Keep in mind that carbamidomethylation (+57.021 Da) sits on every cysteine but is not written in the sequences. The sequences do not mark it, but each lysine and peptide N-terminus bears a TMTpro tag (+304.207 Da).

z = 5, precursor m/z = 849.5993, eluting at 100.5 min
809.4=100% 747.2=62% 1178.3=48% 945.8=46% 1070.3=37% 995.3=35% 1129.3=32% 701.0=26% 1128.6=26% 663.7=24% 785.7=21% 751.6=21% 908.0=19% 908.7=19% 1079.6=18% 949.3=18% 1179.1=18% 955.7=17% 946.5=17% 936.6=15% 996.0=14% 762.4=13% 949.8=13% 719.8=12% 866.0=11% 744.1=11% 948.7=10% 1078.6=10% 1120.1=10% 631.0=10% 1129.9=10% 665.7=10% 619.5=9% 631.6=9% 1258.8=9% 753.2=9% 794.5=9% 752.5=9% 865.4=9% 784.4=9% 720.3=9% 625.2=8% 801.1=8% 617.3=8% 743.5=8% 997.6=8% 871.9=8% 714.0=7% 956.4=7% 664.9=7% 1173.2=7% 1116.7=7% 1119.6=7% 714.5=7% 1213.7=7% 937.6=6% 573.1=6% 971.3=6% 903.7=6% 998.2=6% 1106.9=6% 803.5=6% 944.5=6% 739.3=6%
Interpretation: SPQPPVEEEDEHFDDTVVCLDTYNCDLHFK (90%)
Elemental formula: C173[13C]14H277N41[15N]4O63S2; Monoisotopic mass: 4242.9647 Da; Mass error: -1.1 ppm; Share of listed intensity explained: 39%; Backbone bonds with an ion: 9 of 29; Organism: Mus musculus; Order not shown by the fragments: S1-Q3, P5-V17, N24-K30
Peak assignments: 617.3 b3 | 619.5 y7(2+) | 701.0 y8(2+) | 714.5 b4 | 751.6 y9(2+) | 794.5 b5-17 | 809.4 y10(2+) | 865.4 y11(2+) | 945.8 y12(2+) | 995.3 y13(2+) | 1070.3 b16-18(2+) | 1119.6 b17-18(2+) | 1128.6 b17(2+) | 1178.3 b18(2+)

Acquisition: The biological source of the sample is Mus musculus. Protease for the digest: trypsin. MS instrument: Orbitrap Eclipse | fragmentation: CID. Fragment tolerance: 0.5 m/z.